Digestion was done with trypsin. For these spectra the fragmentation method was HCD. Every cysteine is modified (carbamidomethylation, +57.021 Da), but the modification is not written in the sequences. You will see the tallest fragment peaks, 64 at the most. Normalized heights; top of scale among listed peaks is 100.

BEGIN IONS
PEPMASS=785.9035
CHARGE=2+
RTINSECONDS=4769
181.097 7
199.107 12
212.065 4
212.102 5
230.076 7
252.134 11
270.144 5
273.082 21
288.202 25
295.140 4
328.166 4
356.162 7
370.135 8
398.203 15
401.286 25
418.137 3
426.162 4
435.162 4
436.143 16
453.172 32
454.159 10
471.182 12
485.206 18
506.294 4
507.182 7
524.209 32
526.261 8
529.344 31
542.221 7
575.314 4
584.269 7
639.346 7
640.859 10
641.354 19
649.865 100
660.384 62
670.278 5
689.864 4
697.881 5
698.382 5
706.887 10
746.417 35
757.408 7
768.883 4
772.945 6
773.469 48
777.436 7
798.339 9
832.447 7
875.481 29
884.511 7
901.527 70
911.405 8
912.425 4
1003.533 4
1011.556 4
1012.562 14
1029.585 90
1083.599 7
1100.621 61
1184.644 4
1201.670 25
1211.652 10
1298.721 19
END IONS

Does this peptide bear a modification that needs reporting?
Yes, record carbamylation on the N-terminus.

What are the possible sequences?
1. (+43.01)-DNPTAQQIMQLLR (secure)

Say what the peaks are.
int. PT-H2O (181.097), int. PT (199.107), int. NP (212.102), int. PTA-H2O (252.134), int. PTA (270.144), b2 (273.082), y2 (288.202), b3 (370.135), int. PTAQ (398.203), y3 (401.286), b4-H2O (453.172), b4-NH3 (454.159), b4 (471.182), b5-H2O (524.209), int. PTAQQ (526.261), y4 (529.344), b5 (542.221), int. PTAQQI (639.346), y11-H2O++ (640.859), y11-NH3++ (641.354), y11++ (649.865), y5 (660.384), b6 (670.278), y12-H2O++ (697.881), y12-H2O++ M+1 (698.382), y12++ (706.887), y6 (773.469), b7 (798.339), y7 (901.527), y8-NH3 (1012.562), y8 (1029.585), y9-NH3 (1083.599), y9 (1100.621), y10-NH3 (1184.644), y10 (1201.670), y11 (1298.721)

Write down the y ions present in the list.
y2, y3, y4, y5, y6, y7, y8, y9, y10, y11 and y12.

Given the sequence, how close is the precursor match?
The expected m/z is 785.9039, making the error -0.6 ppm.

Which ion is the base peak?
m/z 649.865, ion y11++, the last 11 residues (PTAQQIMQLLR), charge 2+.

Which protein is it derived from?
Golgin subfamily A member 2 (GOLGA2, Q08379), residues 956 to 968.